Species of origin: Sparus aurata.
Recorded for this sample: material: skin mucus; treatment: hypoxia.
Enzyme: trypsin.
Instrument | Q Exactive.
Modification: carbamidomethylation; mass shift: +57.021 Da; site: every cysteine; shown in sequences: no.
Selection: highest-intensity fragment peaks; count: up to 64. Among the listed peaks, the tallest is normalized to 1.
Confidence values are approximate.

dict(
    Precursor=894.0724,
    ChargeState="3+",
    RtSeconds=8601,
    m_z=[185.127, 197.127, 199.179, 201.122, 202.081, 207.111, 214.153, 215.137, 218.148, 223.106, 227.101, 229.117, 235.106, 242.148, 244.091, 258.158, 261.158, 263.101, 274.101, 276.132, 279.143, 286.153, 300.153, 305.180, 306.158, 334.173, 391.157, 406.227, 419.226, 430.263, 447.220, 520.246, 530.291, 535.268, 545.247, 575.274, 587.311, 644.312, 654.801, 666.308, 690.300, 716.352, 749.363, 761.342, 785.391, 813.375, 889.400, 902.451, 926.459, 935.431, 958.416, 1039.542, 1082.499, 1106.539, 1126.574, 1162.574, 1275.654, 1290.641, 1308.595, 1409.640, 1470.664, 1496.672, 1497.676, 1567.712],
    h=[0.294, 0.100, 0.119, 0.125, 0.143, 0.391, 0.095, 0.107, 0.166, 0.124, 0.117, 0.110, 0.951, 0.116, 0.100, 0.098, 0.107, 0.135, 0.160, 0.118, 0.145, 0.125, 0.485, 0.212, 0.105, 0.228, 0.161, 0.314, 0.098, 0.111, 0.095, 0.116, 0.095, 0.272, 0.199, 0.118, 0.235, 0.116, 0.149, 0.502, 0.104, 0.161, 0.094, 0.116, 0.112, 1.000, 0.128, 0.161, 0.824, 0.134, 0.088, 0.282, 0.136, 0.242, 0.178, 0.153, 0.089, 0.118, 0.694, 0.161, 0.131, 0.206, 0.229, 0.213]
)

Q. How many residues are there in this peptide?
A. Number of residues: 24.

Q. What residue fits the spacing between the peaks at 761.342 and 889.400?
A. Gap of 128.058 observed, consistent with residue mass 128.059 for glutamine (Q).

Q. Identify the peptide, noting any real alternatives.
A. ALDFQDAQSYADDNSLLFMETSAK (prob. 0.99)

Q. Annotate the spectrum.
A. y2 218.148, y3 305.180, y4 406.227, y5 535.268, y6 666.308, y7 813.375, y8 926.459, y9 1039.542, y10 1126.574, y13 1470.664, b2 185.127, b3 300.153, b4 447.220, b5 575.274, b6 690.300, b7 761.342, b8 889.400, y2-NH3 201.122, b9-H2O 958.416, a4 419.226, int. NS 202.081, int. YA-CO 207.111, int. LD 229.117, int. YA 235.106, int. QD 244.091, int. LF 261.158, int. DF 263.101, int. FQ 276.132, int. DFQ 391.157
Likely co-fragmented peptide: SADFVVEAVGDNVGTLGFSVEGPSQAK (3+, m/z 894.11): b3 274.101, y5 530.291, y6 587.311, y7 716.352, y9 902.451, y11 1106.539